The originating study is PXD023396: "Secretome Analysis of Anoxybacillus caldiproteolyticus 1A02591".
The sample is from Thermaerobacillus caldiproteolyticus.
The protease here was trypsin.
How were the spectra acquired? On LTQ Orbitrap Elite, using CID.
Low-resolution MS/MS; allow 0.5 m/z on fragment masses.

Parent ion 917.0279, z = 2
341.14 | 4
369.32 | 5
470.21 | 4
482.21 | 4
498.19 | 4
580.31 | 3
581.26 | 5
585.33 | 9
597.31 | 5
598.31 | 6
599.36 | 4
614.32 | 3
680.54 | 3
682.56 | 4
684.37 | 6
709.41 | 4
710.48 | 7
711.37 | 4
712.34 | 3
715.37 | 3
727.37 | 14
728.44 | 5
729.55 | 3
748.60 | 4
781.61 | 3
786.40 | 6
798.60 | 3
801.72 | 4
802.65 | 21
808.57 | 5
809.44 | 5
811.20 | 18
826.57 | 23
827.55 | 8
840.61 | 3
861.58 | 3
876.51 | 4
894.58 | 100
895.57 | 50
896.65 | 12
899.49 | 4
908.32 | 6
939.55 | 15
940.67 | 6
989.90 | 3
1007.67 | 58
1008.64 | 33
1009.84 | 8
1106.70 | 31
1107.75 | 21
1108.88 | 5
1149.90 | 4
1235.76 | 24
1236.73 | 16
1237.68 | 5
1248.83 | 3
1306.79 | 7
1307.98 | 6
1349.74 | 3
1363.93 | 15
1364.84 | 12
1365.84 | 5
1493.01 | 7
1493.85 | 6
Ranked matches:
- LVQEGAEVLPIVTHTVK 99%
Modified residues: none
Mass error: +0.3 ppm
Cleavages seen: 11 of 16
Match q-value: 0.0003
From protein: Dipicolinate synthase subunit B (HNR31_000709, A0A7W0BZB1)
Organism: Thermaerobacillus caldiproteolyticus
Precursor neutral mass: 1832.041 Da
Residues the ladder does not order: L1-V2, P10-I11, H14-K17
Peak identities: y8 = 894.58, y9 = 1007.67, y8 iso1 = 895.57, y9 iso1 = 1008.64, y10 = 1106.70, y11 = 1235.76, b8 = 826.57, y10 iso1 = 1107.75, y15++ = 811.20, y11 iso1 = 1236.73, y13 = 1363.93, b9 = 939.55, b7 = 727.37, y13 iso1 = 1364.84, y5 = 585.33, b8 iso1 = 827.55, y12 = 1306.79, b7-NH3 = 710.48, y14 = 1493.01, b9 iso1 = 940.67, b6 = 598.31, y6 = 684.37, y14 iso1 = 1493.85, y12 iso1 = 1307.98, b6-NH3 = 581.26, b7 iso1 = 728.44, b8-NH3 = 809.44, b8-H2O = 808.57, y8-H2O = 876.51, b7-H2O = 709.41, y13++ = 682.56, b4 = 470.21, b3 = 341.14, b7-NH3 iso1 = 711.37, b6-H2O = 580.31, b12 = 1248.83, b13 = 1349.74